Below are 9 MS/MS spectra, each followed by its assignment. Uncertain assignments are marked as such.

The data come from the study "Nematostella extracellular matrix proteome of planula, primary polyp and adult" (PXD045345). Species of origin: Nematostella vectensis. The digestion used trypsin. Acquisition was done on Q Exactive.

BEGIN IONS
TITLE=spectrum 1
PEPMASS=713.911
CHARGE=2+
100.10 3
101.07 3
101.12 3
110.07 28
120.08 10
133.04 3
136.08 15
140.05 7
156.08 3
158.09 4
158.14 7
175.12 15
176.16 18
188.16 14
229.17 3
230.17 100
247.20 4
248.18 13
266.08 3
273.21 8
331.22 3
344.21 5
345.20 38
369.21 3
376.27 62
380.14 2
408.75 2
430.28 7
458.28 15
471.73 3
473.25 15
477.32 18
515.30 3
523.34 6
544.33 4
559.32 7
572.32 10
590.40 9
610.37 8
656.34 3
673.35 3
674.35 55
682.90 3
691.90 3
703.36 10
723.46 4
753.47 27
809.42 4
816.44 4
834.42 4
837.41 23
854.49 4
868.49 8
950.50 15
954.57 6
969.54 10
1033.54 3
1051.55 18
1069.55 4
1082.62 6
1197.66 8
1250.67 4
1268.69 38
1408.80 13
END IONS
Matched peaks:
| m/z | ion |
|---|---|
| 376.27 | y1 |
| 523.34 | y2 |
| 610.37 | y3 |
| 723.46 | y4 |
| 854.49 | y5 |
| 344.21 | b1 |
| 473.25 | b2 |
| 572.32 | b3 |
| 703.36 | b4 |
| 816.44 | b5 |
| 544.33 | a3 |
| 120.08 | F immonium |
| 230.17 | intact tag |
Likeliest peptide: (+229.16)-NEVMISFK(+229.16) via the M+1 peak (confidence 99%)
Modifications: a TMT 6/10/11-plex tag on the N-terminus and a TMT 6/10/11-plex tag on K8; Monoisotopic mass: 1424.8103 Da; Bonds covered: 7 of 7; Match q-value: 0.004; Observed mass: 1425.807 Da (M+1 peak)

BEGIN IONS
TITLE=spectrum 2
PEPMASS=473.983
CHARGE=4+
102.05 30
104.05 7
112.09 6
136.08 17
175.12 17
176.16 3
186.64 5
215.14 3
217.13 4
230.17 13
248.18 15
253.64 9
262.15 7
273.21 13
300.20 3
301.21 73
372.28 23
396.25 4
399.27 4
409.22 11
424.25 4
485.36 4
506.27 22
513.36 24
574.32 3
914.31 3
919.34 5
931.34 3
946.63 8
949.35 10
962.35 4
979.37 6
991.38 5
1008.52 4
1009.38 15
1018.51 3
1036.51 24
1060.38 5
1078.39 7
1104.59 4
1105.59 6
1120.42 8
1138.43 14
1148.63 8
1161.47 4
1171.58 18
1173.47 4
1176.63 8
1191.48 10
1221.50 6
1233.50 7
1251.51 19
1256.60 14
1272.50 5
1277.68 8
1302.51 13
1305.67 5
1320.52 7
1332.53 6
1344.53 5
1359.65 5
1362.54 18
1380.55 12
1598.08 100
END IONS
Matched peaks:
| m/z | ion |
|---|---|
| 175.12 | y1 |
| 262.15 | y2 |
| 409.22 | y3 |
| 506.27 | y4 |
| 253.64 | y4²⁺ |
| 1138.43 | y9 |
| 1251.51 | y10 |
| 1380.55 | y11 |
| 301.21 | b1 |
| 513.36 | b3 |
| 1036.51 | b7 |
| 1256.60 | b9 |
| 1120.42 | y9-H2O |
| 1233.50 | y10-H2O |
| 1362.54 | y11-H2O |
| 1018.51 | b7-H2O |
| 273.21 | a1 |
| 372.28 | a2 |
| 485.36 | a3 |
| 1008.52 | a7 |
| 102.05 | E immonium |
| 104.05 | M immonium |
| 112.09 | R-NH3 immonium |
| 136.08 | Y immonium |
| 230.17 | intact tag |
Likeliest peptide: (+229.16)-AVIELENYGMPFSR and a calcium ion in place of two protons (+37.947 Da), position not fixed by the fragments (confidence 90%)
Observed mass: 1891.903 Da

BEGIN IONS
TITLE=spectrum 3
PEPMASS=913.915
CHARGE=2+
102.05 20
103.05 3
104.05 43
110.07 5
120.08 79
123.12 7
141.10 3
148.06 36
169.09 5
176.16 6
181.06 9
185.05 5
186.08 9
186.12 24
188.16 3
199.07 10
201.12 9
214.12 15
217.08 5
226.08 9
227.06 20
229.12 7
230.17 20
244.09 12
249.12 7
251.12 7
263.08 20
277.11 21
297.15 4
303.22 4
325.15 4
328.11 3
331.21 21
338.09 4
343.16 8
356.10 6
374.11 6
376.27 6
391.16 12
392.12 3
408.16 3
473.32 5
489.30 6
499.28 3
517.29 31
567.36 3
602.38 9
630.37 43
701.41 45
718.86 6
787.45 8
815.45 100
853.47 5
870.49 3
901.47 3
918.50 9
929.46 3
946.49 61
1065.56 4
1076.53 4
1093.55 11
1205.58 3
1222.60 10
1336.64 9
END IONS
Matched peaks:
| m/z | ion |
|---|---|
| 148.06 | y1 |
| 263.08 | y2 |
| 392.12 | y3 |
| 331.21 | b1 |
| 517.29 | b2 |
| 630.37 | b3 |
| 701.41 | b4 |
| 815.45 | b5 |
| 946.49 | b6 |
| 1093.55 | b7 |
| 1222.60 | b8 |
| 1336.64 | b9 |
| 374.11 | y3-H2O |
| 499.28 | b2-H2O |
| 929.46 | b6-NH3 |
| 1076.53 | b7-NH3 |
| 1205.58 | b8-NH3 |
| 303.22 | a1 |
| 489.30 | a2 |
| 602.38 | a3 |
| 787.45 | a5 |
| 918.50 | a6 |
| 1065.56 | a7 |
| 186.08 | internal AN |
| 186.12 | internal NV-CO |
| 201.12 | internal VE-CO |
| 214.12 | internal NV |
| 226.08 | internal EN-H2O |
| 229.12 | internal VE |
| 244.09 | internal EN |
| 249.12 | internal FE-CO |
| 277.11 | internal FE |
| 325.15 | internal ENV-H2O |
| 343.16 | internal ENV |
| 391.16 | internal FEN |
| 408.16 | internal MFE |
| 102.05 | E immonium |
| 104.05 | M immonium |
| 120.08 | F immonium |
| 230.17 | intact tag |
Likeliest peptide: (+229.16)-TWLANMFENVEDE (confidence 99%)
Modifications: a TMT 6/10/11-plex tag on the N-terminus; Monoisotopic mass: 1825.8396 Da; Bonds covered: 12 of 12; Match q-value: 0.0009; Observed mass: 1825.815 Da

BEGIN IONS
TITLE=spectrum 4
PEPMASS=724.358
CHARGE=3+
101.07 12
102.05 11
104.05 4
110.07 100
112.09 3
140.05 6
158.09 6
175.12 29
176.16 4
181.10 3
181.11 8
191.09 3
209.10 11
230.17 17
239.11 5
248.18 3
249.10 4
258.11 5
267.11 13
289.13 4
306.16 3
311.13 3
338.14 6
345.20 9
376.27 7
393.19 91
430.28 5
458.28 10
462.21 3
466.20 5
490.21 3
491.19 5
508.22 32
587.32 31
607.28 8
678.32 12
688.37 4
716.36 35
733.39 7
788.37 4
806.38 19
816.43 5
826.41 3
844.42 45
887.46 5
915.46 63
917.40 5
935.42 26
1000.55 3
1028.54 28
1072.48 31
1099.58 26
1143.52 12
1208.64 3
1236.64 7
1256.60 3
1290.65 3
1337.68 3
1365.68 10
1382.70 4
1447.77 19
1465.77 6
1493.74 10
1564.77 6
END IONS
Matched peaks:
| m/z | ion |
|---|---|
| 175.12 | y1 |
| 306.16 | y2 |
| 393.19 | y3 |
| 508.22 | y4 |
| 607.28 | y5 |
| 678.32 | y6 |
| 806.38 | y7 |
| 935.42 | y8 |
| 1072.48 | y9 |
| 1143.52 | y10 |
| 1256.60 | y11 |
| 345.20 | b1 |
| 458.28 | b2 |
| 587.32 | b3 |
| 716.36 | b4 |
| 844.42 | b5 |
| 915.46 | b6 |
| 1028.54 | b7 |
| 1099.58 | b8 |
| 1236.64 | b9 |
| 1365.68 | b10 |
| 1493.74 | b11 |
| 1564.77 | b12 |
| 158.09 | y1-NH3 |
| 289.13 | y2-NH3 |
| 490.21 | y4-H2O |
| 491.19 | y4-NH3 |
| 788.37 | y7-H2O |
| 826.41 | b5-H2O |
| 430.28 | a2 |
| 688.37 | a4 |
| 816.43 | a5 |
| 887.46 | a6 |
| 1000.55 | a7 |
| 1208.64 | a9 |
| 1337.68 | a10 |
| 181.11 | internal AH-CO |
| 209.10 | internal AH |
| 239.11 | internal HE-CO |
| 249.10 | internal HE-H2O |
| 258.11 | internal EQ |
| 267.11 | internal HE |
| 338.14 | internal AHE |
| 466.20 | internal AHEQ |
| 101.07 | Q immonium |
| 102.05 | E immonium |
| 104.05 | M immonium |
| 110.07 | H immonium |
| 112.09 | R-NH3 immonium |
| 230.17 | intact tag |
Likeliest peptide: (+229.16)-DLEEQALAHEQAVN(+0.98)SMR (confidence 99%)
Modifications: a TMT 6/10/11-plex tag on the N-terminus and deamidation on N14; Monoisotopic mass: 2170.0527 Da; Bonds covered: 16 of 16; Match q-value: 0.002; Observed mass: 2170.052 Da

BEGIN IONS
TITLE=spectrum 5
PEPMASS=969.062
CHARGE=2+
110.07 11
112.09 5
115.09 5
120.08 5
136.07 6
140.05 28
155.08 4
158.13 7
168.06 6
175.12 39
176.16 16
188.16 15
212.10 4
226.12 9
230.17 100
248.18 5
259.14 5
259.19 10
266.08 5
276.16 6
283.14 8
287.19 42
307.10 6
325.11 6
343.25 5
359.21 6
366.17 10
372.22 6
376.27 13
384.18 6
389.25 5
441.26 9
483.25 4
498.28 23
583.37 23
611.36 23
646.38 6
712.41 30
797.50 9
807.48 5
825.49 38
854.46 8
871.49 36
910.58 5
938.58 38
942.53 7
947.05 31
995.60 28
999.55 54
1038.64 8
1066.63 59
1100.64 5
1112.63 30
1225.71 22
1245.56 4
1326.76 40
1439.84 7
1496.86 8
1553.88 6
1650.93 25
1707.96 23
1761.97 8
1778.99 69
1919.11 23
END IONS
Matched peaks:
| m/z | ion |
|---|---|
| 175.12 | y1 |
| 276.16 | y2 |
| 389.25 | y3 |
| 646.38 | y6 |
| 871.49 | y8 |
| 942.53 | y9 |
| 999.55 | y10 |
| 1112.63 | y11 |
| 1225.71 | y12 |
| 1326.76 | y13 |
| 1439.84 | y14 |
| 1496.86 | y15 |
| 1553.88 | y16 |
| 1650.93 | y17 |
| 287.19 | b1 |
| 441.26 | b3 |
| 498.28 | b4 |
| 611.36 | b5 |
| 712.41 | b6 |
| 825.49 | b7 |
| 938.58 | b8 |
| 995.60 | b9 |
| 1066.63 | b10 |
| 259.14 | y2-NH3 |
| 372.22 | y3-NH3 |
| 854.46 | y8-NH3 |
| 807.48 | b7-H2O |
| 259.19 | a1 |
| 583.37 | a5 |
| 797.50 | a7 |
| 910.58 | a8 |
| 1038.64 | a10 |
| 155.08 | internal PG |
| 212.10 | internal PGG |
| 226.12 | internal PQ |
| 283.14 | internal PQG |
| 384.18 | internal PQGT |
| 483.25 | internal PQGTV |
| 112.09 | R-NH3 immonium |
| 230.17 | intact tag |
Likeliest peptide: (+229.16)-GPGGITLIGAPQGTVLTR (confidence 99%)
Modifications: a TMT 6/10/11-plex tag on the N-terminus; Monoisotopic mass: 1936.1309 Da; Bonds covered: 14 of 17; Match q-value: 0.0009; Observed mass: 1936.109 Da

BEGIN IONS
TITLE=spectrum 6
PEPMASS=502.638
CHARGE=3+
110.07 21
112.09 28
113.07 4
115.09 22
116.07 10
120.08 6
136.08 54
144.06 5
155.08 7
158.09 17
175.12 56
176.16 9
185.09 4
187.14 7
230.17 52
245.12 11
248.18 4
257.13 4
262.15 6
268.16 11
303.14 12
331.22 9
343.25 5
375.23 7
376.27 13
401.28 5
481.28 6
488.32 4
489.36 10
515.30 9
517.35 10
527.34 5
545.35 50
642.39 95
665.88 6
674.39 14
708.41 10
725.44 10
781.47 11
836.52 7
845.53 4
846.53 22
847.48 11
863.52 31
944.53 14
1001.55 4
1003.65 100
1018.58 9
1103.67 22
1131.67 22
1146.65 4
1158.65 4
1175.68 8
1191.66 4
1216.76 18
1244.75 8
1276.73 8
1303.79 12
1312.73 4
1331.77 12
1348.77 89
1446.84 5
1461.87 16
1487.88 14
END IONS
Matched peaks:
| m/z | ion |
|---|---|
| 175.12 | y1 |
| 262.15 | y2 |
| 375.23 | y3 |
| 488.32 | y4 |
| 642.39 | y6 |
| 1175.68 | y10 |
| 331.22 | b1 |
| 545.35 | b3 |
| 708.41 | b4 |
| 481.28 | b6²⁺ |
| 1018.58 | b7 |
| 1131.67 | b8 |
| 1244.75 | b9 |
| 1331.77 | b10 |
| 158.09 | y1-NH3 |
| 245.12 | y2-NH3 |
| 781.47 | y7-NH3 |
| 1158.65 | y10-NH3 |
| 527.34 | b3-H2O |
| 847.48 | b5-NH3 |
| 1001.55 | b7-NH3 |
| 517.35 | a3 |
| 1103.67 | a8 |
| 1216.76 | a9 |
| 1303.79 | a10 |
| 155.08 | internal PG |
| 268.16 | internal PGL |
| 112.09 | R-NH3 immonium |
| 136.08 | Y immonium |
| 230.17 | intact tag |
Likeliest peptide: (+229.16)-TTIYRPGLLSR (confidence 99%)
Modifications: a TMT 6/10/11-plex tag on the N-terminus; Monoisotopic mass: 1504.8929 Da; Bonds covered: 9 of 10; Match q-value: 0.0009; Observed mass: 1504.892 Da

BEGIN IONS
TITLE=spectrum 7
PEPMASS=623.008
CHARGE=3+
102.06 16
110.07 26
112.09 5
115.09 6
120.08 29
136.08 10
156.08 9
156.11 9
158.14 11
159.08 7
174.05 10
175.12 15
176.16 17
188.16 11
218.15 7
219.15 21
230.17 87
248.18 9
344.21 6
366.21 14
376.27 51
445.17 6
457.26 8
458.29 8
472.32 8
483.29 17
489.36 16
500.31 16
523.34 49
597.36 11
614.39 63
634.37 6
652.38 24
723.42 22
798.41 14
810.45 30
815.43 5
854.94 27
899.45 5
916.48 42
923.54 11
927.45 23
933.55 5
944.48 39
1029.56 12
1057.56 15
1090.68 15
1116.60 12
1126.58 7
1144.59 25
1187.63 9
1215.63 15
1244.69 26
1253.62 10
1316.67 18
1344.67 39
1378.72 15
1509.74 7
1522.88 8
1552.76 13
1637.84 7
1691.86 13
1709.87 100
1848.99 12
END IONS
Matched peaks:
| m/z | ion |
|---|---|
| 376.27 | y1 |
| 523.34 | y2 |
| 652.38 | y3 |
| 723.42 | y4 |
| 810.45 | y5 |
| 923.54 | y6 |
| 344.21 | b1 |
| 500.31 | b2 |
| 597.36 | b3 |
| 815.43 | b4 |
| 944.48 | b5 |
| 1057.56 | b6 |
| 1144.59 | b7 |
| 1215.63 | b8 |
| 1344.67 | b9 |
| 634.37 | y3-H2O |
| 1253.62 | y8-NH3 |
| 483.29 | b2-NH3 |
| 798.41 | b4-NH3 |
| 927.45 | b5-NH3 |
| 1126.58 | b7-H2O |
| 472.32 | a2 |
| 916.48 | a5 |
| 1029.56 | a6 |
| 1116.60 | a7 |
| 1187.63 | a8 |
| 1316.67 | a9 |
| 445.17 | internal PW(+31.99)E |
| 102.06 | E immonium |
| 112.09 | R-NH3 immonium |
| 120.08 | F immonium |
| 230.17 | intact tag |
Likeliest peptide: (+229.16)-NRPW(+31.99)ELSAEFK(+229.16) (confidence 90%)
Modifications: a TMT 6/10/11-plex tag on the N-terminus, dioxidation on W4 and a TMT 6/10/11-plex tag on K11; Monoisotopic mass: 1866.0041 Da; Bonds covered: 10 of 10; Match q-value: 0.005; Observed mass: 1866.002 Da

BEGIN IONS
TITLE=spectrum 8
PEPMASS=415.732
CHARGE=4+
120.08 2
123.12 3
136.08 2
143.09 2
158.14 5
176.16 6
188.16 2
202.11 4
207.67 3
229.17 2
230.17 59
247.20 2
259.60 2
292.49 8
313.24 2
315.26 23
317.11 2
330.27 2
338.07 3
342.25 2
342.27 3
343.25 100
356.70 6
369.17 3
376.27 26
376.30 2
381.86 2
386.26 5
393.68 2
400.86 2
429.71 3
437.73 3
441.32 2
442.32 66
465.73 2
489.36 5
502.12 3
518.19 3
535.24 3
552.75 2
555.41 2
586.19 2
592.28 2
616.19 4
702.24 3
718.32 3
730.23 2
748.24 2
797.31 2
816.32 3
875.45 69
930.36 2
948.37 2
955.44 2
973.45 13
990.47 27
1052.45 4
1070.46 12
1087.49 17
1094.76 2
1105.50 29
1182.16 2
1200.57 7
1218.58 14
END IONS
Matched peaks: none
Likeliest peptide: unassigned
Observed mass: 1658.899 Da

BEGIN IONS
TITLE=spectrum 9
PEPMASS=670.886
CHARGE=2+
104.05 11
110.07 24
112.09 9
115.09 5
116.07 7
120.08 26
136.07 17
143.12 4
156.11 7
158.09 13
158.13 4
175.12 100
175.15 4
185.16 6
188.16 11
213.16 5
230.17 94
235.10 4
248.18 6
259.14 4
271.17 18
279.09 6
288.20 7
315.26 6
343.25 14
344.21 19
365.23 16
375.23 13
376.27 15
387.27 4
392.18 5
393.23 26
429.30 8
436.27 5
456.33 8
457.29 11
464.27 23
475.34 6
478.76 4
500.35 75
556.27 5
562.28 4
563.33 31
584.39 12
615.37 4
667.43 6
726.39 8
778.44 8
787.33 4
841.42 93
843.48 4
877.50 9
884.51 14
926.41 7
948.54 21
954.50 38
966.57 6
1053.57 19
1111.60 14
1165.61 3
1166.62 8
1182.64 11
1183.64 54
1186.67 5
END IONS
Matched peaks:
| m/z | ion |
|---|---|
| 175.12 | y1 |
| 288.20 | y2 |
| 387.27 | y3 |
| 500.35 | y4 |
| 615.37 | y5 |
| 778.44 | y6 |
| 877.50 | y7 |
| 948.54 | y8 |
| 393.23 | b1 |
| 464.27 | b2 |
| 563.33 | b3 |
| 726.39 | b4 |
| 841.42 | b5 |
| 954.50 | b6 |
| 1053.57 | b7 |
| 158.09 | y1-NH3 |
| 271.17 | y2-NH3 |
| 365.23 | a1 |
| 436.27 | a2 |
| 185.16 | internal LV-CO |
| 213.16 | internal LV |
| 279.09 | internal YD |
| 392.18 | internal YDL |
| 112.09 | R-NH3 immonium |
| 136.07 | Y immonium |
| 230.17 | intact tag |
Likeliest peptide: (+229.16)-YAVYDLVIR (confidence 99%)
Modifications: a TMT 6/10/11-plex tag on the N-terminus; Monoisotopic mass: 1339.7703 Da; Bonds covered: 8 of 8; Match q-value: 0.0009; Observed mass: 1339.757 Da